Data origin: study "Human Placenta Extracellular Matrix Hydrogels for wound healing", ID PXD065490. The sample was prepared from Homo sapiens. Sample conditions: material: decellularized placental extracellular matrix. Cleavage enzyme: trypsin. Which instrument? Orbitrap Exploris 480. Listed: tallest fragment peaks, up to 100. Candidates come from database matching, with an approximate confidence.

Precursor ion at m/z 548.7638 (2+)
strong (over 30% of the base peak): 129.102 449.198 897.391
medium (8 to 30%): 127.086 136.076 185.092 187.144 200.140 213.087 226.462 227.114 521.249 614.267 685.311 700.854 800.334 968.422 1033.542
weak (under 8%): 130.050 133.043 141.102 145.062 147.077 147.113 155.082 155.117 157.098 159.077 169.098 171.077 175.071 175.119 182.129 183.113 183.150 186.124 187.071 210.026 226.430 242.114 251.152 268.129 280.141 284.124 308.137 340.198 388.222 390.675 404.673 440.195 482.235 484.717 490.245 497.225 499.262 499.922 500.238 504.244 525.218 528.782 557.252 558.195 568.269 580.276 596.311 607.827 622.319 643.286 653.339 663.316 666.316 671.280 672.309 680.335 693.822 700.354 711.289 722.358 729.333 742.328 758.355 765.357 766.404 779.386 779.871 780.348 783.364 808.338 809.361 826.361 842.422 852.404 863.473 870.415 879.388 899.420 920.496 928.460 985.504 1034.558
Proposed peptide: KAPDAGGC(+57.02)LHA
Reliability: secure
Molecular formula: C45H73N15O15S | Calculated mass: 1095.5131 Da | Precursor mass error: -0.1 ppm | Explained intensity: 39% | Cleavages seen: 9 of 10 | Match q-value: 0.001 | Neutral mass: 1095.513 Da
Matched peaks: imm C(cam) at 133.043 | b2-H2O at 182.129 | b2-NH3 at 183.113 | b2 at 200.140 | y2 at 227.114 | int(APD) at 284.124 | y3 at 340.198 | y9-H2O^2 at 440.195 | y9^2 at 449.198 | y10^2 at 484.717 | b10^2 at 504.244 | y5 at 557.252 | int(PDAGGC(+57.02)) at 558.195 | b7-NH3 at 580.276 | y6 at 614.267 | y7 at 685.311 | y8 at 800.334 | a9 at 842.422 | b9-H2O at 852.404 | b9 at 870.415 | y9-H2O at 879.388 | y9 at 897.391 | y10 at 968.422